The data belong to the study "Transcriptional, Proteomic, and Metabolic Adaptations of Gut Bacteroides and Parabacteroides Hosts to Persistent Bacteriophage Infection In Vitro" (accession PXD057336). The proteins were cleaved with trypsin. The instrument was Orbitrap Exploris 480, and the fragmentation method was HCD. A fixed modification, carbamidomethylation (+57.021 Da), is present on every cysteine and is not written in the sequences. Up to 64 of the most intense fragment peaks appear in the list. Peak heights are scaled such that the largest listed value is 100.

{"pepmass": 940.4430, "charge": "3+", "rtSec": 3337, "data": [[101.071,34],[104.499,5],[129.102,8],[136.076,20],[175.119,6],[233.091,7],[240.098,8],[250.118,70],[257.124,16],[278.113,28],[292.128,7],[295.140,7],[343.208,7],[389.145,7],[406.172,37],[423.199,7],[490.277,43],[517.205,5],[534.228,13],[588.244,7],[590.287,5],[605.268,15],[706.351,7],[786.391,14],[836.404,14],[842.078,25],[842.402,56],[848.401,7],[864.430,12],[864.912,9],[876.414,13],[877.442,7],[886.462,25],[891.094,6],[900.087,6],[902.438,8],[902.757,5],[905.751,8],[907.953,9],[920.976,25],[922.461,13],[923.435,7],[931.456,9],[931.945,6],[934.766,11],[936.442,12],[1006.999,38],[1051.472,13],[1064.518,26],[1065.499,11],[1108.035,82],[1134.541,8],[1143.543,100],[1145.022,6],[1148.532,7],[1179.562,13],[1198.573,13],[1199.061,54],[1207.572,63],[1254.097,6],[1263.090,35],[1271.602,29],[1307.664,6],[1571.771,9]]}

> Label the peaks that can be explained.
- 101.071: imm(Q)
- 136.076: imm(Y)
- 175.119: y1
- 250.118: a2
- 257.124: internal-QQ
- 278.113: b2
- 292.128: internal-YQ
- 343.208: y3
- 389.145: b3-17
- 406.172: b3
- 490.277: y4
- 517.205: b4-17
- 534.228: b4
- 588.244: b5-17
- 590.287: y10^2
- 605.268: b5
- 706.351: y6
- 786.391: y13^2
- 864.430: y15^2
- 876.414: b16-17^2
- 920.976: y16^2
- 934.766: prec-17^3
- 936.442: y8
- 1006.999: y18^2
- 1051.472: y9
- 1064.518: y19^2
- 1108.035: y20^2
- 1134.541: y21-18^2
- 1143.543: y21^2
- 1179.562: y10
- 1198.573: y22-18^2
- 1199.061: y22-17^2
- 1207.572: y22^2
- 1263.090: y23-17^2
- 1271.602: y23^2
- 1307.664: y11
- 1571.771: y13

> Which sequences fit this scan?
NYQQASDGDLGVTYKKDTETDFPAR - confident

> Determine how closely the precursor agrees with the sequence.
The calculated m/z equals 940.4421; accordingly, the error equals +0.9 ppm.

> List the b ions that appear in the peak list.
b2, b3, b4 and b5.